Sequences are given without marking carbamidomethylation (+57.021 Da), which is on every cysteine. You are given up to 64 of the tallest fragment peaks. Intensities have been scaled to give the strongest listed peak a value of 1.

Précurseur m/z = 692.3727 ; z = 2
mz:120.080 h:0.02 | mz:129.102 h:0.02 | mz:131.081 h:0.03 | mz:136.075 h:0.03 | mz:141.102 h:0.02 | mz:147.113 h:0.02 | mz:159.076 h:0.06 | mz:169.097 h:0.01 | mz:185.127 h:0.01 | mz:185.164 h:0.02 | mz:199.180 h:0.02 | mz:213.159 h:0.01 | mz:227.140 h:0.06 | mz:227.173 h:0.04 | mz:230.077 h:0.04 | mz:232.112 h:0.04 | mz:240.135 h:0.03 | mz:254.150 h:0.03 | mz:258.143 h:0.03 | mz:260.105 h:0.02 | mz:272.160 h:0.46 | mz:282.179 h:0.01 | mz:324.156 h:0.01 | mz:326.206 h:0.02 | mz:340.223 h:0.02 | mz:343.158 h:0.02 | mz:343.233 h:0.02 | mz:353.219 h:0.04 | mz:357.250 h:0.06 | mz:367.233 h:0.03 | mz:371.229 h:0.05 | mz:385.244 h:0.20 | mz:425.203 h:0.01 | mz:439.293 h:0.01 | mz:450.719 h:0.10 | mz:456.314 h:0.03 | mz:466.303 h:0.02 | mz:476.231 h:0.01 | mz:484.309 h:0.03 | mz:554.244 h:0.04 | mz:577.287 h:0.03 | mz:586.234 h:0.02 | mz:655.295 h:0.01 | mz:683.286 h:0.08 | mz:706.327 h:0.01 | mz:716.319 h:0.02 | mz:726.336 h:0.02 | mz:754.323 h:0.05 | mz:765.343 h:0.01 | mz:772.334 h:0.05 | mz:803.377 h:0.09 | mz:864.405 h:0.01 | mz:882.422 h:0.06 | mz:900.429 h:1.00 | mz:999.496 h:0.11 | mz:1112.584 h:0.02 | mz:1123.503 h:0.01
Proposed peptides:
  SALLVPPETEEAK, almost certain
Molecular formula: C61H102N14O22
Intensity explained: 80%
Protein match: Apolipoprotein B-100 (APOB, P04114)
Position in protein: 162-174
Neutral mass: 1382.731 Da
Order taken from the database: S1-A2, E10-A12
Fragment assignments: y1 147.113, y4 476.231, y5 577.287, y6 706.327, y7 803.377, y8 900.429, y8++ 450.719, y9 999.496, y10 1112.584, b2 159.076, b3 272.160, b4 385.244, b5 484.309, y1-H2O 129.102, y8-H2O 882.422, b3-H2O 254.150, b4-H2O 367.233, b5-H2O 466.303, a2 131.081, a4 357.250, a5 456.314, internal-AL 185.127, internal-LV-CO 185.164, internal-LL-CO 199.180, internal-LV 213.159, internal-LL 227.173, internal-PPE 324.156, internal-PPET 425.203, internal-PPETE 554.244, internal-PETEE 586.234, internal-PPETEE 683.286

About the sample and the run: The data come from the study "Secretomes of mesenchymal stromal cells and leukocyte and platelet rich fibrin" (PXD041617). Sample from Homo sapiens. Proteins were proteolysed with trypsin. Acquired on LTQ Orbitrap Elite with HCD.